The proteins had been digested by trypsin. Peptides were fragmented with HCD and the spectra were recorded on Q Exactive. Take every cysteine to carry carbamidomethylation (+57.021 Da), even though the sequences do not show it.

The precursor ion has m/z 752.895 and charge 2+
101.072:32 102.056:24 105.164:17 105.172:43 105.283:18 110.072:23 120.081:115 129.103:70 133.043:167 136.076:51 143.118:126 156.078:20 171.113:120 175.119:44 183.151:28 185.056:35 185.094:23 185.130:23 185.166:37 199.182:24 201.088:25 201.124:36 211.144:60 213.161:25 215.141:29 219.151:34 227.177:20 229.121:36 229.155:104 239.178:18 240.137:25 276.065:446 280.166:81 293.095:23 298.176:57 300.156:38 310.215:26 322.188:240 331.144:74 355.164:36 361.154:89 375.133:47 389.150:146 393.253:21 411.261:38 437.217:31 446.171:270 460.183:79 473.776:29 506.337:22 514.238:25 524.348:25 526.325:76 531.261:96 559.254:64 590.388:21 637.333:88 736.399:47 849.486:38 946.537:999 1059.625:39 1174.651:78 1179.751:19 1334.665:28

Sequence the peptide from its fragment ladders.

Precursor (2+) at m/z 752.895: neutral mass 1503.775 Da.

We read the y series from the C-terminus, starting from water plus a proton (19.018):
y1 175.119: +156.101 = R
y2 322.188: +147.069 = F
y3 437.217: +115.029 = D
y5 637.333: +200.116 = perhaps L/I + S, or T + V (order unknown)
y6 736.399: +99.066 = V
y7 849.486: +113.087 = L/I
y8 946.537: +97.051 = P
y9 1059.625: +113.088 = L/I
y10 1174.651: +115.026 = D
Spacing between the final y ion and MH+: 330.13 = residues not identified by this step

Here is the b series, read from the N-terminus and starting from a proton (1.007):
b2 171.113: +170.106 = perhaps A + V, or G + L/I (order unknown)
b3 331.144: +160.031 = C(+57.02)
b4 446.171: +115.027 = D
b5 559.254: +113.083 = L/I

Partial sequence: <gap 170.106>CDLPLV<gap 200.116>DFR. Each L may be isoleucine.

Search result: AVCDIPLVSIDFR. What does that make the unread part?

Gap 170.106 -> AV (170.106)
Gap 200.116 -> SI (200.116)
Whole peptide: calculated 1503.776 Da, measured 1503.775.

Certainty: 99%
Peaks accounted for:
| m/z | ion |
|---|---|
| 120.081 | Imm-F |
| 133.043 | Imm-C(cam) |
| 143.118 | a2 |
| 171.113 | b2 |
| 175.119 | y1 |
| 183.151 | internal IP-CO |
| 185.166 | internal LV-CO |
| 201.124 | internal SI |
| 211.144 | internal IP |
| 213.161 | internal LV |
| 229.121 | internal DI |
| 276.065 | internal CD |
| 310.215 | internal PLV |
| 322.188 | y2 |
| 331.144 | b3 |
| 375.133 | internal VCD |
| 389.150 | internal CDI |
| 437.217 | y3 |
| 446.171 | b4 |
| 473.776 | y8^2 |
| 531.261 | a5 |
| 559.254 | b5 |
| 637.333 | y5 |
| 736.399 | y6 |
| 849.486 | y7 |
| 946.537 | y8 |
| 1059.625 | y9 |
| 1174.651 | y10 |